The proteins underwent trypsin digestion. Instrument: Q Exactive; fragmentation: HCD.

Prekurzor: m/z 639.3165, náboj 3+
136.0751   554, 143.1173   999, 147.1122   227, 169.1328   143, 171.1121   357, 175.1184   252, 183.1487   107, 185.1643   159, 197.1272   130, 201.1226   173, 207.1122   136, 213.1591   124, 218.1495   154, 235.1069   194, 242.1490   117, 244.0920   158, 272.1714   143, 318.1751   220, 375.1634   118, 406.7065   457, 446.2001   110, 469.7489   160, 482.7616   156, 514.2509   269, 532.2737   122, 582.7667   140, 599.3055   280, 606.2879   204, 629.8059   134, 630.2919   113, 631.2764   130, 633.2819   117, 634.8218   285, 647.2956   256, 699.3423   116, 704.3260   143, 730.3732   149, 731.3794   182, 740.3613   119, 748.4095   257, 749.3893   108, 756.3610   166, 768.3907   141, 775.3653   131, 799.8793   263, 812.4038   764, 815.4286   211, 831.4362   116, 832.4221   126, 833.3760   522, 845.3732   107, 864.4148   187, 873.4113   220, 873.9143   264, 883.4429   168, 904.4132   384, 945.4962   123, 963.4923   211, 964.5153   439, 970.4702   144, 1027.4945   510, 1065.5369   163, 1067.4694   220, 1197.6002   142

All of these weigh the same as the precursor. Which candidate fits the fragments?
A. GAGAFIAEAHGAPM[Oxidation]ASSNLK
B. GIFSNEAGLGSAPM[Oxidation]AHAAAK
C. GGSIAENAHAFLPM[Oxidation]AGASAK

Select B (GIFSNEAGLGSAPM[Oxidation]AHAAAK). The number of matched b and y ions is 1 for A, 16 for B and 2 for C.

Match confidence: 0.99
Fragment assignments:
143.1173  a2
147.1122  y1
171.1121  b2
201.1226  y2-NH3
207.1122  int. FS-CO
218.1495  y2
235.1069  int. FS
242.1490  int. AGL
244.0920  int. NE
406.7065  y8 2+
514.2509  y11 2+
599.3055  y13 2+
630.2919  b6-H2O
634.8218  y14 2+
699.3423  y15 2+
748.4095  y8-CH4SO
756.3610  y16 2+
799.8793  y17 2+
812.4038  y8
864.4148  y18-H2O 2+
873.4113  y18 2+
873.9143  y18 2+ iso1
883.4429  y9
963.4923  y11-CH4SO
970.4702  y10
1027.4945  y11
1197.6002  y13